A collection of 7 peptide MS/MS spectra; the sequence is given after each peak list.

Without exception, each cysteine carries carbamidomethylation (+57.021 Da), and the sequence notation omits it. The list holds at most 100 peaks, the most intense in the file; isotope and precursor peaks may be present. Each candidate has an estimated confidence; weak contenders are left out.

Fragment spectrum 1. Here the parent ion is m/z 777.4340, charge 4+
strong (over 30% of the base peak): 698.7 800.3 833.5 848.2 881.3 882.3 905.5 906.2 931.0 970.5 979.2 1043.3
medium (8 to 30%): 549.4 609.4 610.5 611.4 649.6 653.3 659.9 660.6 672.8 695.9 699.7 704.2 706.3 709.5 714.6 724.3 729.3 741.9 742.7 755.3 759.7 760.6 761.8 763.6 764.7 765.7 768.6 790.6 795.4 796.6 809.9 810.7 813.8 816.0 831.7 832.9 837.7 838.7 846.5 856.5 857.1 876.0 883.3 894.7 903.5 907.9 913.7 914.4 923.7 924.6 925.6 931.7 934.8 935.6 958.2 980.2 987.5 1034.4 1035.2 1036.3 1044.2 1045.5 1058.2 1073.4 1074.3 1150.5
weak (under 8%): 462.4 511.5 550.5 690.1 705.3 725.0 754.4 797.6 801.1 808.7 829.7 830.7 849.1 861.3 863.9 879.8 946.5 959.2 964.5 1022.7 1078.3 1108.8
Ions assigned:
mz,ion
759.7,y(6)
698.7,y(12)^2
848.2,y(15)^2 +DAL
979.2,y(17)^2 +FD
1043.3,y(18)^2 +Q
833.5,y(22)^3
970.5,y(27)^3
610.5,b(7)
709.5,b(8) +V
808.7,b(9) +V
923.7,b(10) +D
1022.7,b(11) +V
764.7,b(15)^2
856.5,b(17)^2 +AL
790.6,y(14)^2 or b(9)-H2O
800.3,b(16)^2 or y(21)^3
611.4,b(7) isotope
760.6,y(6) isotope
Possible sequences:
1) VVAVIGAVVDVQFDDALPQILNALEVKDR (confidence 0.99)
Explained intensity: 34%
Neutral mass: 3105.707 Da
Order taken from the database: A3-A7, F13-D14, A16-L17, P18-A23, L24-R29

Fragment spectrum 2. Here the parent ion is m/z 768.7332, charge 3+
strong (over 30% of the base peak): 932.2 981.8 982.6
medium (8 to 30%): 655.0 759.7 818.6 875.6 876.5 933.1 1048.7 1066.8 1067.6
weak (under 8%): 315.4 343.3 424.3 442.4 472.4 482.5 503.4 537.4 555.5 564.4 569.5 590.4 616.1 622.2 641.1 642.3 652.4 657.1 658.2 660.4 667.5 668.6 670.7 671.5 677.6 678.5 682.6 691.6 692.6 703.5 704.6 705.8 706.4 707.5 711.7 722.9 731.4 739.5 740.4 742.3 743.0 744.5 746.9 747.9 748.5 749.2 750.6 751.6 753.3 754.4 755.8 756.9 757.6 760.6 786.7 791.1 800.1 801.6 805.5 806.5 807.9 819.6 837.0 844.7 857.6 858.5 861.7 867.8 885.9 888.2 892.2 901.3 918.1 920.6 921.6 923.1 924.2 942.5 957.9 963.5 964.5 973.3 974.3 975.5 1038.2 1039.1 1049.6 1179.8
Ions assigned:
mz,ion
805.5,y(7)
818.6,y(15)^2
875.6,y(16)^2 +N
932.2,y(17)^2 +I
981.8,y(18)^2 +V
655.0,y(18)^3
1066.8,y(20)^2 +GI
343.3,b(4)
442.4,b(5) +V
555.5,b(6) +I
Possible sequences:
1) TAGIVINSGYDVTHAVPIYEGK (confidence 0.99)
Explained intensity: 38%
Neutral mass: 2303.178 Da
Order taken from the database: T1-A2, G3-I4, S8-A15, V16-K22

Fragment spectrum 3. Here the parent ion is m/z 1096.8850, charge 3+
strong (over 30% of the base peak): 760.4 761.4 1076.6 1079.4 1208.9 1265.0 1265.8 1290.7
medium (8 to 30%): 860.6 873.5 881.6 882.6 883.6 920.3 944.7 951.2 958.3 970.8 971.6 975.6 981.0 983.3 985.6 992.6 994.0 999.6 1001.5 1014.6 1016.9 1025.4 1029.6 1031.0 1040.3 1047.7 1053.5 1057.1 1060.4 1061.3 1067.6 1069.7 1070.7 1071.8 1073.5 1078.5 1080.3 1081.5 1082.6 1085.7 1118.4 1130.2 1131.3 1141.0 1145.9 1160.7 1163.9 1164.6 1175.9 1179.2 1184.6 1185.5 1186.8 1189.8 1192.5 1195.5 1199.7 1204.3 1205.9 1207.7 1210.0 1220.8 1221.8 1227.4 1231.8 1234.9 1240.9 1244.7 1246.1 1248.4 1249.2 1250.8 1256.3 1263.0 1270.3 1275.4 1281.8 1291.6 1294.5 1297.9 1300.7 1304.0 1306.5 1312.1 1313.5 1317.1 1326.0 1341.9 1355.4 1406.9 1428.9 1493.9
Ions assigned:
mz,ion
760.4,y(6)
1001.5,y(9) +GAL
1204.3,y(22)^2
1029.6,b(8)
1300.7,b(11) +TGL
1208.9,b(22)^2
1265.0,b(23)^2 +L
873.5,y(7) or b(15)^2
761.4,y(6) isotope
Possible sequences:
1) MFFEDLVFTGLQFLGQLEATGALPCQDLK (confidence 0.90)
Explained intensity: 20%
Neutral mass: 3287.633 Da
Order taken from the database: M1-V7, T9-L11, Q12-T20, G21-A22, P24-K29

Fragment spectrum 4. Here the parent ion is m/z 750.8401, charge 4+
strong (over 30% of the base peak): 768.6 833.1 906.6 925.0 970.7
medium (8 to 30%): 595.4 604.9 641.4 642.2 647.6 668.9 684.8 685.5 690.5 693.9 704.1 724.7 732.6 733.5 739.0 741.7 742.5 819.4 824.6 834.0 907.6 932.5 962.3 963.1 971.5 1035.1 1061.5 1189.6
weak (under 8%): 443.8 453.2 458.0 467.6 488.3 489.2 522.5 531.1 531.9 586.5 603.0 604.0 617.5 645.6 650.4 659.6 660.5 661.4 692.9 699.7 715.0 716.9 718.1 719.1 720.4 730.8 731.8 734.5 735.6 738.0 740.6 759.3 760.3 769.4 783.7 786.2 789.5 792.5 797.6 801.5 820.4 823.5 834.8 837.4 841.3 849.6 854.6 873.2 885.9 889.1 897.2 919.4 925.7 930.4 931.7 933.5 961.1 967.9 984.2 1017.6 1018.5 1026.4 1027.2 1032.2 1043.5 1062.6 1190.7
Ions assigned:
mz,ion
704.1,y(12)^2
768.6,y(13)^2 +E
833.1,y(14)^2 +E
906.6,y(15)^2 +F
604.9,y(15)^3
970.7,y(16)^2 +Q
647.6,y(16)^3
1035.1,y(17)^2 +E
690.5,y(17)^3
488.3,b(4)
819.4,b(7) +EDS
932.5,b(8) +L
1061.5,b(9) +E
1189.6,b(10) +Q
595.4,b(10)^2
668.9,b(11)^2 +F
733.5,b(12)^2 +E
820.4,b(7) isotope
933.5,b(8) isotope
1190.7,b(10) isotope
Possible sequences:
1) KLDMEDSLEQFEESDENADNKVTWK (confidence 0.99)
Explained intensity: 43%
Neutral mass: 2999.331 Da
Order taken from the database: K1-M4, E5-S7, S14-K25

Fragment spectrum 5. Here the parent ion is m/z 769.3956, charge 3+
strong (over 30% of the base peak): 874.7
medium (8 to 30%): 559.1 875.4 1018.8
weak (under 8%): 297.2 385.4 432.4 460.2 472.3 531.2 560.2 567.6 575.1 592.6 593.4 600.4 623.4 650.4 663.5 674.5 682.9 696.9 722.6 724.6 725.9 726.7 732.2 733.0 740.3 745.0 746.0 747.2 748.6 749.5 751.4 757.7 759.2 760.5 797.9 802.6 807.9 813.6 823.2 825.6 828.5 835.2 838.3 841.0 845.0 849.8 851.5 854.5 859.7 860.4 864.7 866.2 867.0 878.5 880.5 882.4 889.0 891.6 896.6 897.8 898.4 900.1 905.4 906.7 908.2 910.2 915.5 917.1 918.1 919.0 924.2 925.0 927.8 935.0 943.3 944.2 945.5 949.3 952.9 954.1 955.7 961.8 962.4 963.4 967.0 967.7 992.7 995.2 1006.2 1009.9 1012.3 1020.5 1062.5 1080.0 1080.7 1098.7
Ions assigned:
mz,ion
760.5,y(14)^2
874.7,y(16)^2 +PM
924.2,y(17)^2 +V
460.2,b(4)
559.1,b(5) +V
560.2,b(5) isotope
Possible sequences:
1) [-17.0265]-QGQYVPMAIEEQVTVIYAGVK (confidence 0.90)
Explained intensity: 39%
Neutral mass: 2305.165 Da
Order taken from the database: Q1-Y4, P6-M7, A8-K21

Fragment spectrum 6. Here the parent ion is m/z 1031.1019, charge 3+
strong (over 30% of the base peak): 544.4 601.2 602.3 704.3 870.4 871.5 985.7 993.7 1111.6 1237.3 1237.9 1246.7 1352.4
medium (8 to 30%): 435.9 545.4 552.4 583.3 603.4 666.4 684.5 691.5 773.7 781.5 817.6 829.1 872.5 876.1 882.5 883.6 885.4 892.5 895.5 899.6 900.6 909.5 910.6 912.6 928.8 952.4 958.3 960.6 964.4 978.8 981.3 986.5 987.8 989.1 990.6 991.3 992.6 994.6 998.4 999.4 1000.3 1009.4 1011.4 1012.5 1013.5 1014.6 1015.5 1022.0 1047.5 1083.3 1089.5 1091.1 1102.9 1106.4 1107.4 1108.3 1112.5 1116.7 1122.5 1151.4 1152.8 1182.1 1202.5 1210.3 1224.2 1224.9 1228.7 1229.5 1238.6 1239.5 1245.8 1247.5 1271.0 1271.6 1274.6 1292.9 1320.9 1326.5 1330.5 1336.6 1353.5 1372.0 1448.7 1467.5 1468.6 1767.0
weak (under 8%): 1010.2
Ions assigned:
mz,ion
601.2,y(5)
435.9,y(8)^2 +PTA
998.4,y(9) +Q
1326.5,y(12) +QEA
993.7,y(18)^2
892.5,b(8)
1106.4,b(10) +DV
1237.3,b(11) +M
1352.4,b(12) +D
1467.5,b(13) +D
1047.5,b(19)^2
1111.6,b(20)^2 +Q
583.3,y(5)-H2O
870.4,y(8) or y(16)^2
602.3,y(5) isotope
1107.4,b(10) isotope
1353.5,b(12) isotope
1468.6,b(13) isotope
Possible sequences:
1) FSGEMPNEDVMDDPNSQEAQPTAPPMEK (confidence 0.90)
Explained intensity: 30%
Neutral mass: 3090.284 Da
Order taken from the database: F1-E8, D9-V10, P14-S16, Q17-A19, P21-A23, P24-K28

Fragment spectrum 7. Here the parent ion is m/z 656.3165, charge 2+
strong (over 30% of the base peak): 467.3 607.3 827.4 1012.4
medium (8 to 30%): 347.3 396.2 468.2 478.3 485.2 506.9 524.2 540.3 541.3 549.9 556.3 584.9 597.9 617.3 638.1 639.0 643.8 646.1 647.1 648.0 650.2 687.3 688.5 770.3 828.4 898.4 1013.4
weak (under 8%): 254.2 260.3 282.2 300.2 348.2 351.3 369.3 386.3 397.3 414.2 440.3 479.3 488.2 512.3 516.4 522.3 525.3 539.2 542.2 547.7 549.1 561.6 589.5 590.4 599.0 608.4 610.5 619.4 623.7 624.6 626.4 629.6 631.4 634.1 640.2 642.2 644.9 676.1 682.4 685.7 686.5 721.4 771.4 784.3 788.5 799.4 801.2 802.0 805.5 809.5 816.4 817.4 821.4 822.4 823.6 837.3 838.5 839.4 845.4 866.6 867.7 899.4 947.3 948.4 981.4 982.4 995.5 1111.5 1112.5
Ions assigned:
mz,ion
260.3,y(2) +LK
347.3,y(3) +S
478.3,y(4) +M
607.3,y(5) +E
770.3,y(6) +Y
827.4,y(7) +G
898.4,y(8) +A
1012.4,y(9) +N
506.9,y(9)^2
1111.5,y(10) +V
556.3,y(10)^2
300.2,b(3) +EAV
485.2,b(5) +NA
282.2,b(3)-H2O
396.2,b(4)-H2O
467.3,b(5)-H2O
524.2,b(6)-H2O
687.3,b(7)-H2O
816.4,b(8)-H2O
947.3,b(9)-H2O
948.4,b(9)-NH3
647.1,parent-H2O^2
479.3,y(4) isotope
608.4,y(5) isotope
771.4,y(6) isotope
828.4,y(7) isotope
899.4,y(8) isotope
1013.4,y(9) isotope
1112.5,y(10) isotope
Possible sequences:
1) EAVNAGYEMSLK (confidence 0.99)
Explained intensity: 53%
Protein match: Enoyl-CoA hydratase, mitochondrial (A0A8W8ICD2)
Neutral mass: 1310.618 Da
Order taken from the database: E1-A2, L11-K12

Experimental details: The biological material was derived from Magallana gigas. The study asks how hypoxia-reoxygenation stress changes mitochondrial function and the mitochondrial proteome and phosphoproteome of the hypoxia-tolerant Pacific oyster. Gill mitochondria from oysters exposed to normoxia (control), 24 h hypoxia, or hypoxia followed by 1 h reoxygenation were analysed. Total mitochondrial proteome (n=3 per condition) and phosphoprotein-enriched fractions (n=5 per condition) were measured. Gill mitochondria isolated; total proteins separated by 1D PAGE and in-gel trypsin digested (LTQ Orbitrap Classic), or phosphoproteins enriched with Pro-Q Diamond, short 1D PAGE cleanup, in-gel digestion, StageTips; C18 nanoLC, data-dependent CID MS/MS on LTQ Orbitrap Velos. Protein digestion was performed with trypsin. Fragments were measured at unit resolution, so match them within 0.5 m/z.